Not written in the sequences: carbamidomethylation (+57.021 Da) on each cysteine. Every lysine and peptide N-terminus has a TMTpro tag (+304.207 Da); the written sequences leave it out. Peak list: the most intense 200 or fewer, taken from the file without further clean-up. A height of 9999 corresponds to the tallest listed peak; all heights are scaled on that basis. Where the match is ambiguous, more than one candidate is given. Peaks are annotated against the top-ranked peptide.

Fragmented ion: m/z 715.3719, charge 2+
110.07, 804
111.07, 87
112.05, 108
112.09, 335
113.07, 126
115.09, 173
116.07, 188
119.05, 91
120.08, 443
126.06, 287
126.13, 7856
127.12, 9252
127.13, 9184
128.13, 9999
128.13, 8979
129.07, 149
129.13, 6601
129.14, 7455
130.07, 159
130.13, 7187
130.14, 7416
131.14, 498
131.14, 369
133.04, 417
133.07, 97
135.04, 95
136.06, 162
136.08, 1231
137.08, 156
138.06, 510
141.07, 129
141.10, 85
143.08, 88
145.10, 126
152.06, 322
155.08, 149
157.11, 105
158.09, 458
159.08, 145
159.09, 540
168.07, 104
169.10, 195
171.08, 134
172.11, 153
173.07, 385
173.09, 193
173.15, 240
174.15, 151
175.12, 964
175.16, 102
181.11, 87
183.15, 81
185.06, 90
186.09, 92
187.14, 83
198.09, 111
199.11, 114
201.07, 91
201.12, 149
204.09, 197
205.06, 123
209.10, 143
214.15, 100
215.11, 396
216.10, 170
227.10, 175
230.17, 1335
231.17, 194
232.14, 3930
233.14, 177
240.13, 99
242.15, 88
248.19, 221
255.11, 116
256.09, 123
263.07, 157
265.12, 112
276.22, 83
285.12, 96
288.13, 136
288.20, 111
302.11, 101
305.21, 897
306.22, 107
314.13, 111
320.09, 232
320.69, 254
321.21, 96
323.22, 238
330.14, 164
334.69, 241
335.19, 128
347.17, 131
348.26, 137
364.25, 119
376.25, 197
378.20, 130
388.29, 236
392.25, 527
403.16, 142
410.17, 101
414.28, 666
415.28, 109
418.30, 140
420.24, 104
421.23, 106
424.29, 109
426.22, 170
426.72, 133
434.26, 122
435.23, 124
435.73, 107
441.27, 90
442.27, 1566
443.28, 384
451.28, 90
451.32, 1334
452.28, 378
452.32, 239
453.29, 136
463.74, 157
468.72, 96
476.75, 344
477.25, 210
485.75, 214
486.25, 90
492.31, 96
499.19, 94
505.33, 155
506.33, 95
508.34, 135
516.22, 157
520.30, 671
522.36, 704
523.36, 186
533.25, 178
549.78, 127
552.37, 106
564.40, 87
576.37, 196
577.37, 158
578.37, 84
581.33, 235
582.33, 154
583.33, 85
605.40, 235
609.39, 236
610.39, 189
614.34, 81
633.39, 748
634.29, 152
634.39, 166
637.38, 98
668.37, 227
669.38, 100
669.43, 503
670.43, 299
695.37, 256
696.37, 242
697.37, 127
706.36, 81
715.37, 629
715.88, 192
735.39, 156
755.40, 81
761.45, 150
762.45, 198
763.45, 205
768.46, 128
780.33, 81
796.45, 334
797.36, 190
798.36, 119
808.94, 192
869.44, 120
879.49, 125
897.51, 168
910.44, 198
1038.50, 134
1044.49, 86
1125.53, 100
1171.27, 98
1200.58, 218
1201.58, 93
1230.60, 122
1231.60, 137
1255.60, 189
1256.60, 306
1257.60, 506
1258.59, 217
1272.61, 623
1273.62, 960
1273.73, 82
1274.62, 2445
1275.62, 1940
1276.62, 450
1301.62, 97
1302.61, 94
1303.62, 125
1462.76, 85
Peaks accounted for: reporter 128.13, reporter 127.12, reporter 127.13, reporter 128.13, reporter 126.13, reporter 129.14, reporter 130.14, reporter 130.13, reporter 129.13, y2 232.14, Imm-Y 136.08, y1 175.12, tag ion 305.21, b3 633.39, b2 520.30, parent 2+ 715.37, Imm-W 159.09, b1 392.25, reporter 131.14, y1-NH3 158.09, y2-NH3 215.11, reporter 131.14, Imm-R-NH3 112.09, b4 796.45, a3 605.40, y7 910.44, parent 2+ isotope 715.88, y6 797.36, y4 533.25, y2 isotope 233.14, b5 897.51, b3 isotope 634.39, y3-NH3 330.14, y4-NH3 516.22, Imm-Y isotope 137.08, y5 634.29, internal TWD 403.16, y8 1038.50, y3 347.17, internal IYT 378.20, a4 768.46, b5-H2O 879.49, a1 364.25, y6 isotope 798.36, tag ion isotope 306.22, y1-H2O 157.11, a2 492.31, y6-NH3 780.33, parent-H2O 2+ 706.36
Interpretation: SQIYTWDGR
ID confidence: secure, 99%
Molecular formula: C58[13C]7H97N15[15N]2O19; Precursor error: -2.1 ppm; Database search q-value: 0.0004; Protein's organism: Homo sapiens; Neutral mass: 1428.729 Da; Order not shown by the fragments: none
Probable second peptide in the scan: HPESNTAGM[Oxidation]DIFAK [z=3] - y1 451.32, y2 522.36, b3 668.37, y3 669.43, b4 755.40, b5 869.44

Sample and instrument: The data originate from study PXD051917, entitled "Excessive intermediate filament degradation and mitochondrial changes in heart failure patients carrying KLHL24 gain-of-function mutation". Sampled organism(s): Homo sapiens. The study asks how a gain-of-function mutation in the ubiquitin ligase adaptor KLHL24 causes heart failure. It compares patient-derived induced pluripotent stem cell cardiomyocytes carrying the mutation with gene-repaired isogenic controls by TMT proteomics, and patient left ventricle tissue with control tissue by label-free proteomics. For digestion, trypsin was used. Measured on Orbitrap Exploris 480 (HCD).